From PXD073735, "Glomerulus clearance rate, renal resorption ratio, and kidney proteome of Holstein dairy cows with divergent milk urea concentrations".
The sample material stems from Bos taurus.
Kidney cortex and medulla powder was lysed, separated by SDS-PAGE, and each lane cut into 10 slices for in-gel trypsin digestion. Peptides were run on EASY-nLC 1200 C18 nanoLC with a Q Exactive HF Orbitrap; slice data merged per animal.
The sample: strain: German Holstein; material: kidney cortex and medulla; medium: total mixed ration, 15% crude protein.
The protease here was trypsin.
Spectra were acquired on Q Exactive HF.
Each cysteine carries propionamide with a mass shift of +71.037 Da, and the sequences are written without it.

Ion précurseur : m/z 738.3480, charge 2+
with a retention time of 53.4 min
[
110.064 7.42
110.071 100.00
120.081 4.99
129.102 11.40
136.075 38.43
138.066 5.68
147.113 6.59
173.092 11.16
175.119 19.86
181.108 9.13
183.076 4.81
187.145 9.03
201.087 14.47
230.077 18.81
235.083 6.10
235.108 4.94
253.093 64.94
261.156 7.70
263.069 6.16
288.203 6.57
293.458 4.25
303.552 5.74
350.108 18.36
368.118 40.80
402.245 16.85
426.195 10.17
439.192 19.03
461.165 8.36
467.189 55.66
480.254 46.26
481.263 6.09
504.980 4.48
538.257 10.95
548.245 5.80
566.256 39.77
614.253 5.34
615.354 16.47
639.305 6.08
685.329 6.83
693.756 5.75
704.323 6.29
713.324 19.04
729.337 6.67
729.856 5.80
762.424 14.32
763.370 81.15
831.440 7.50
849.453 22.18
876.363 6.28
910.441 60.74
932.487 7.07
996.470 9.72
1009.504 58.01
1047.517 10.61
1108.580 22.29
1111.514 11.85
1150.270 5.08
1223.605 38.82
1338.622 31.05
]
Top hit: HDDVVFPADASFR, probability 0.99
Mods: none
Theoretical neutral mass: 1474.6841 Da
Share of listed intensity explained: 68%
Bonds covered: 8 of 12
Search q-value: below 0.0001
Protein match: Protein amnionless (AMN, F1MQD9)
Protein positions: 139-151
Protein's organism: Bos taurus
Precursor neutral mass: 1474.681 Da
Order not fixed by the main ion series: P7-D9, A10-F12
Peak labels: 110.071 is imm H, 120.081 is imm F, 175.119 is y1, 235.083 is b2-H2O, 235.108 is internal-SF, 253.093 is b2, 350.108 is b3-H2O, 368.118 is b3, 439.192 is a4, 467.189 is b4, 480.254 is y4, 538.257 is a5, 548.245 is b5-H2O, 566.256 is b5, 685.329 is a6, 713.324 is b6, 729.337 is prec-H2O^2, 763.370 is y7, 910.441 is y8, 1009.504 is y9, 1108.580 is y10, 1223.605 is y11, 1338.622 is y12
Further peaks fit a co-eluting peptide: EAYDM[Oxidation]SFNVNLR [z=2] - 201.087 is b2, 288.203 is y2, 402.245 is y3, 615.354 is y5, 762.424 is y6, 849.453 is y7, 1111.514 is y9